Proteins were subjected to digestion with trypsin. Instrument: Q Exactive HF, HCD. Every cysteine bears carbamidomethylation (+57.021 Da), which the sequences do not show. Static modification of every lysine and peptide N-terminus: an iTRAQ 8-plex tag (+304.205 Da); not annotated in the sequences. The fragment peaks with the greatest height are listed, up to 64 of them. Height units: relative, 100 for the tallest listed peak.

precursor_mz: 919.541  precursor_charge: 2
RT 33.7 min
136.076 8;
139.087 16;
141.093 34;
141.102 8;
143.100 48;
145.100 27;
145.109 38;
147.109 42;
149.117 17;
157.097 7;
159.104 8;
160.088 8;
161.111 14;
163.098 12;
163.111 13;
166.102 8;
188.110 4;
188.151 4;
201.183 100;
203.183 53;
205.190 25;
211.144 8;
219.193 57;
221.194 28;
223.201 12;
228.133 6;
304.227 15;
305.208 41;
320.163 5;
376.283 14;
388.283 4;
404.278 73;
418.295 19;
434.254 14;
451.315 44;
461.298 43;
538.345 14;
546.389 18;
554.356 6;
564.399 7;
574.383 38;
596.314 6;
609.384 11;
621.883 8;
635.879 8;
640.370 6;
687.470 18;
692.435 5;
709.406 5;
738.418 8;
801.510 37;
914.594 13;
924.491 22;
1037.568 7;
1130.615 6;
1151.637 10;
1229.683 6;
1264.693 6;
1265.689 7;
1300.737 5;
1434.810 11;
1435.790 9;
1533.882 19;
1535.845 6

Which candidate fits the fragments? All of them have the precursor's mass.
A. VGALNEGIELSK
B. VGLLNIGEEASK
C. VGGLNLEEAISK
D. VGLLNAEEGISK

Select B (VGLLNIGEEASK).

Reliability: almost certain, 99%
Matched peaks:
305.208	tag ion
376.283	a1+
404.278	b1+
451.315	y1+
461.298	b2+
538.345	y2+
546.389	a3+
574.383	b3+
609.384	y3+
687.470	b4+
738.418	y4+
801.510	b5+
914.594	b6+
924.491	y6+
1037.568	y7+
1229.683	b9+
1264.693	y9+
1265.689	y9+ isotope
1300.737	b10+
1434.810	y11+